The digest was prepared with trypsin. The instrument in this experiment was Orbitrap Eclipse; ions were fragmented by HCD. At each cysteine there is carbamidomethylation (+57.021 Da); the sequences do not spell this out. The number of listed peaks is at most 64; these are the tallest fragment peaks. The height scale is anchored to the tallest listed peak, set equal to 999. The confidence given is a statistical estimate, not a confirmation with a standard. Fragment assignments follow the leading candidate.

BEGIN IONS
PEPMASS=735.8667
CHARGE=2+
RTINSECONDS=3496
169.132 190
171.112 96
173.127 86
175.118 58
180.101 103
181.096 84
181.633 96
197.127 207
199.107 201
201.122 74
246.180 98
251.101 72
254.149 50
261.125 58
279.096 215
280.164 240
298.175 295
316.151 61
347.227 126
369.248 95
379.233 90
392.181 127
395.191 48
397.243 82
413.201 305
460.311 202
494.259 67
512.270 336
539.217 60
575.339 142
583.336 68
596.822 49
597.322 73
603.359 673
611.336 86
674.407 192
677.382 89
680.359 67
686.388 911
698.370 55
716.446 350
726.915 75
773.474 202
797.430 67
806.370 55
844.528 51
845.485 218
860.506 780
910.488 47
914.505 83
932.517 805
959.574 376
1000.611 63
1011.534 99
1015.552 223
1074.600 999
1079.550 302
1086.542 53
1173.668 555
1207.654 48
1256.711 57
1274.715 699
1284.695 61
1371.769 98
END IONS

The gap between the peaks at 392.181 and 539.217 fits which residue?
That is a gap of 147.036, so it matches methionine (M) with oxidation (residue mass 147.035).

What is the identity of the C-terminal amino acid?
That is arginine (R).

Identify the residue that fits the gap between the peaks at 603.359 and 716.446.
With a residue mass of 113.084, leucine or isoleucine (L/I) matches the gap of 113.087.

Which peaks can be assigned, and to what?
y1 +R 175.12; y5 603.36; y6 +L 716.45; y7 +E 845.49; y8 +S 932.52; y9 +M[+15.9949] 1079.55; y10++ +I 596.82; b2 +YD 279.10; b3 +I 392.18; b4 +M[+15.9949] 539.22; y8-H2O 914.51; y9-CH4SO 1015.55; a2 251.10

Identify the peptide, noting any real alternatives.
1) YDIM[+15.9949]SELPAFIR (99%)

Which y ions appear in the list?
y1, y5, y6, y7, y8, y9 and y10.